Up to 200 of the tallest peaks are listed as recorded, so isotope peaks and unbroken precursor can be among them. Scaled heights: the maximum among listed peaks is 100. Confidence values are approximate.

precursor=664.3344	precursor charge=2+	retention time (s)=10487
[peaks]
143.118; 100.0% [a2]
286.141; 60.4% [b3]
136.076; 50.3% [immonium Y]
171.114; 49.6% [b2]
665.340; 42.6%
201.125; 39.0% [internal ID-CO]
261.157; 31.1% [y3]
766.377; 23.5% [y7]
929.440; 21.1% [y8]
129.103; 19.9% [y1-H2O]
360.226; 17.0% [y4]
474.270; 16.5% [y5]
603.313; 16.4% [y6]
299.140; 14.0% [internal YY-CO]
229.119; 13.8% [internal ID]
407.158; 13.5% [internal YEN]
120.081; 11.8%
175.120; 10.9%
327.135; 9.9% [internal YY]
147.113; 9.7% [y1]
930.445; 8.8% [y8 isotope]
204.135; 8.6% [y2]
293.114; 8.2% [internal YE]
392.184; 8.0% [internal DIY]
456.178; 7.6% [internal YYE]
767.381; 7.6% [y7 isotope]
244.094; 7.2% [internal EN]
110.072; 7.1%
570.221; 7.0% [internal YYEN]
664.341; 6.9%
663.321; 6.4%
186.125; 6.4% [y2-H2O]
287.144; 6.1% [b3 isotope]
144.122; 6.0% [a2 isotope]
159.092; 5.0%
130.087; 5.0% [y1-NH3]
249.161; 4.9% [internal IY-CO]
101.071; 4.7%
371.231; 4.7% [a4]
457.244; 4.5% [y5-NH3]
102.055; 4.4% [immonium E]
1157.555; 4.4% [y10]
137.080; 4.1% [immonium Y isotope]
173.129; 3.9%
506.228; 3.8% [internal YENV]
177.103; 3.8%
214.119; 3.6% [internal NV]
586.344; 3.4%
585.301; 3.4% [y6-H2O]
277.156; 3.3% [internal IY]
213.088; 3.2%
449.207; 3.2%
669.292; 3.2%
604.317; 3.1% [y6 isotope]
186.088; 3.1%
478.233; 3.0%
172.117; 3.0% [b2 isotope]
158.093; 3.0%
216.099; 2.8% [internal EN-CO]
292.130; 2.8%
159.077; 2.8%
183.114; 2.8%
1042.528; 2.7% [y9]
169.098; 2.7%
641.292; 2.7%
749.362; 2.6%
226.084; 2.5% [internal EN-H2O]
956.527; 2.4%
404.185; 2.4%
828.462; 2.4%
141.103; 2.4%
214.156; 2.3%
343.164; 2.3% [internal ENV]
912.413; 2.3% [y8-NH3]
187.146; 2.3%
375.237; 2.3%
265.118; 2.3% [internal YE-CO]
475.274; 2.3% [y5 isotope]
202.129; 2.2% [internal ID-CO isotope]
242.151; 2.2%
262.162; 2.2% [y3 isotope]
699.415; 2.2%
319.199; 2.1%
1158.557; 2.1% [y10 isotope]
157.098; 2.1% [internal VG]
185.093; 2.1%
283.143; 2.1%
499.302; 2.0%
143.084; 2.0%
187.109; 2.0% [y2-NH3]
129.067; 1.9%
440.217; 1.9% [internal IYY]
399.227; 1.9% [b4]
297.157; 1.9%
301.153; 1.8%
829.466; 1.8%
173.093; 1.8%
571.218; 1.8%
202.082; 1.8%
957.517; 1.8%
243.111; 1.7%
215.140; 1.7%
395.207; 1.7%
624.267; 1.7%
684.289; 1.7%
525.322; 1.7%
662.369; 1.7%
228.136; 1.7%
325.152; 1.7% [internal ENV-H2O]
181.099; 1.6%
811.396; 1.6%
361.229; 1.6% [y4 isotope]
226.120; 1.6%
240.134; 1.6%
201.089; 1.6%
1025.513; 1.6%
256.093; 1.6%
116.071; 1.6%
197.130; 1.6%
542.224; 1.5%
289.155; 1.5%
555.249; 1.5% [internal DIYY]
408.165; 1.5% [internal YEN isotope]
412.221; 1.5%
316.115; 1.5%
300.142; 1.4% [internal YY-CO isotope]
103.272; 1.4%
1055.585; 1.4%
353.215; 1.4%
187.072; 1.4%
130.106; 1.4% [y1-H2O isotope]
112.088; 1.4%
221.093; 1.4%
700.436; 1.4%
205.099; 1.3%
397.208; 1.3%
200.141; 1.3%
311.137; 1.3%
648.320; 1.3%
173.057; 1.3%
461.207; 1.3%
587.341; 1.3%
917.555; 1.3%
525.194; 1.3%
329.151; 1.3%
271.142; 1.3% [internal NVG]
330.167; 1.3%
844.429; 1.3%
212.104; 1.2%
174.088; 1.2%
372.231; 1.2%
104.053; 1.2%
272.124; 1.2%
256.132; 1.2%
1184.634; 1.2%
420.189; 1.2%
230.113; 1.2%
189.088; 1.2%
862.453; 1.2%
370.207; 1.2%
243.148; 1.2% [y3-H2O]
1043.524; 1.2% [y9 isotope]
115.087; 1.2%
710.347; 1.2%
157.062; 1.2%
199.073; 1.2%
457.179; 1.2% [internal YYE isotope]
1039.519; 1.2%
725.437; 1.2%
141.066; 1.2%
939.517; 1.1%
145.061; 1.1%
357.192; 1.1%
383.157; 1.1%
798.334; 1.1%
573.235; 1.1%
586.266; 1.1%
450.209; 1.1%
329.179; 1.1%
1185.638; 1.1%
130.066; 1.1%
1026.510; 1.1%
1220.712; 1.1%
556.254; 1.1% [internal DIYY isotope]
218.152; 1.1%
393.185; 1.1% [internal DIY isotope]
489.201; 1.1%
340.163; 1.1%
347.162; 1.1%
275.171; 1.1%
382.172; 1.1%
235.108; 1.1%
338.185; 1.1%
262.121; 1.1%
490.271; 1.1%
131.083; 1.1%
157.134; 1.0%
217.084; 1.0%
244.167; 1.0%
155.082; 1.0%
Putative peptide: GIDIYYENVGGK
Conf.: very high
PTMs: none | Theoretical neutral mass: 1326.6456 Da | Precursor mass error: +6.5 ppm | Matched intensity: 70% | Bond coverage: 10 of 11 | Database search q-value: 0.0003 | Observed mass: 1326.654 Da

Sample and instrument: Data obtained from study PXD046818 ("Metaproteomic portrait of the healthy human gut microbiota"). Sample conditions: organism: human gut metagenome; material: feces; clinical group: healthy. Digestion was done with trypsin. Acquisition details: instrument orbitrap, fragmentation HCD.